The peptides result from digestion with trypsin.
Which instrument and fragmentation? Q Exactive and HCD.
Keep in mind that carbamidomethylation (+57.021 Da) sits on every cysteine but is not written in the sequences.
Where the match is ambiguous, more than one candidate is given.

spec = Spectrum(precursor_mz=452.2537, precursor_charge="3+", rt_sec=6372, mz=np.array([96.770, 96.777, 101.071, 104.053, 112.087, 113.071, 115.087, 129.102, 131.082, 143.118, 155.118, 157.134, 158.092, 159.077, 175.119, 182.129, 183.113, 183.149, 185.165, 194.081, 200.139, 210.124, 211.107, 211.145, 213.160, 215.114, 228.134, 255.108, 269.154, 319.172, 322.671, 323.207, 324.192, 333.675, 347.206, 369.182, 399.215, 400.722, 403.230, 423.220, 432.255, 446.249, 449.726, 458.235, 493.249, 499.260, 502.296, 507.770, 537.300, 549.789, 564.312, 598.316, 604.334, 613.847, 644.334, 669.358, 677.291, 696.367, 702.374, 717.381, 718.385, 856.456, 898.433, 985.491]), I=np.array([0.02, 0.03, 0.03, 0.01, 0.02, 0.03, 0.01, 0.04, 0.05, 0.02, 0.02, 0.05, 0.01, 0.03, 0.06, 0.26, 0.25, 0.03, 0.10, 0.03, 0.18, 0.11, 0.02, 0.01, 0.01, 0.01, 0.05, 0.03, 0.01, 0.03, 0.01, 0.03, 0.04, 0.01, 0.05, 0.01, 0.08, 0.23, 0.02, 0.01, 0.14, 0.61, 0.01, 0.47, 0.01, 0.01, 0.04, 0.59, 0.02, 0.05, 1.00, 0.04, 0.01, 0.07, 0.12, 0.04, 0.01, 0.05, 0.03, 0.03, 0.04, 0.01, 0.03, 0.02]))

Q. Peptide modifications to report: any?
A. None to report.

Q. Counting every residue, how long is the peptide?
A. Its length is 12 residues.

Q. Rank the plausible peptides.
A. {"QVLVDRPDLSGR": 0.99}

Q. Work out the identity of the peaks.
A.
a1: 101.07
immonium R-NH3: 112.09
y1-NH3: 158.09
y1: 175.12
VL-CO internal: 185.17
a2: 200.14
b2-H2O: 210.12
b2-NH3: 211.11
VL internal: 213.16
y2-NH3: 215.11
b2: 228.13
y3: 319.17
y6(2+): 322.67
b3-H2O: 323.21
b3-NH3: 324.19
b6-H2O(2+): 347.21
y7(2+): 400.72
y4: 432.26
prec-H2O(3+): 446.25
y8-NH3(2+): 449.73
y8(2+): 458.24
y9-NH3(2+): 499.26
y9(2+): 507.77
b5-H2O: 537.30
y10(2+): 564.31
y11(2+): 613.85
y6: 644.33
y8-NH3: 898.43